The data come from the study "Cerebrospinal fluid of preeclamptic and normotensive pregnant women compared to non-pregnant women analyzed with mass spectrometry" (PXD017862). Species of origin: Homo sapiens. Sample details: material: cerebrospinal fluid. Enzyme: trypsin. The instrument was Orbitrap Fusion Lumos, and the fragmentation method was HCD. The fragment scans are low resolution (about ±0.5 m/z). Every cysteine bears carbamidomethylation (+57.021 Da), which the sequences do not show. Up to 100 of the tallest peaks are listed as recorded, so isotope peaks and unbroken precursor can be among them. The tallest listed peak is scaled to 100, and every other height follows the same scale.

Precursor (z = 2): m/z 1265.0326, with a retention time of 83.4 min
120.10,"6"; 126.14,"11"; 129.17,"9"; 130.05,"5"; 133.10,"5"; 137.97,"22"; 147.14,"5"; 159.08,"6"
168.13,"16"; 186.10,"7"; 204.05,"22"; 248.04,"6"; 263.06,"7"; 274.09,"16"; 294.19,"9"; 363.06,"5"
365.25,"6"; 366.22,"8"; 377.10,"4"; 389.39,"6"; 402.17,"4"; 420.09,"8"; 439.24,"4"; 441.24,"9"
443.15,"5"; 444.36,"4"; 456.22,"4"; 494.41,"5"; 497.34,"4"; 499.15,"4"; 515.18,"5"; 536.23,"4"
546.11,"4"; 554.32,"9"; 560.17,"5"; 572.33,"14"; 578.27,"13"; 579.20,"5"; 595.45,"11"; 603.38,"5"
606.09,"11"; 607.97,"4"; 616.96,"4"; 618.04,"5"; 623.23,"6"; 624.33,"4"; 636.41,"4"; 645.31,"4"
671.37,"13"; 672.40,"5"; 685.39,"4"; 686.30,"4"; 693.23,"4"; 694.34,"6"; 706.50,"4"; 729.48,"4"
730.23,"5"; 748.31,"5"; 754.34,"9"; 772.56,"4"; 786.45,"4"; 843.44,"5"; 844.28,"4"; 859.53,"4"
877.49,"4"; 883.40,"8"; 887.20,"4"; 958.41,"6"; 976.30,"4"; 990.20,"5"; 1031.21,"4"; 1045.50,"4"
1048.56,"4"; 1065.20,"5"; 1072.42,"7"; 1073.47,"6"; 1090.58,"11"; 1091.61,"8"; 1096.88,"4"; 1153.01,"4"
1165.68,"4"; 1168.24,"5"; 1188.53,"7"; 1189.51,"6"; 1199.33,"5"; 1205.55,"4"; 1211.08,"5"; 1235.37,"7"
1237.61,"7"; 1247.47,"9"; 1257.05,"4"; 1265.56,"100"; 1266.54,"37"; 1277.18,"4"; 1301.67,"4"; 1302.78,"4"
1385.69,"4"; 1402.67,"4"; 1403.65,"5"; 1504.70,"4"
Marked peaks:
- b5, 606.09
- y2, 294.19
- y3, 441.24
- y1-18, 129.17
- y4, 554.32
- b4, 420.09
- y10, 1188.53
- y8, 958.41
- imm F, 120.10
- imm W, 159.08
- y9, 1073.47
- b2, 248.04
- y10 isotope, 1189.51
- b3, 363.06
- a1, 133.10
- y7, 843.44
- y1, 147.14
- y5, 685.39
- b6, 693.23
- y4-18, 536.23
- y11 isotope, 1302.78
- y11, 1301.67
- y12, 1402.67
- y6, 786.45
- b4-18, 402.17
Ranking: {"CSDGWSFDATTLDDN[Deamidated]GTMLFFK": "95%"}
Modified residues: deamidation on N15
Chemical formula: C111H157N25O39S2
Mass error: -0.2 ppm
Matched intensity: 20%
Bonds covered: 17 of 21
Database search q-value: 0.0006
Protein: Hemopexin (HPX, P02790)
Organism: Homo sapiens
Measured neutral mass: 2528.051 Da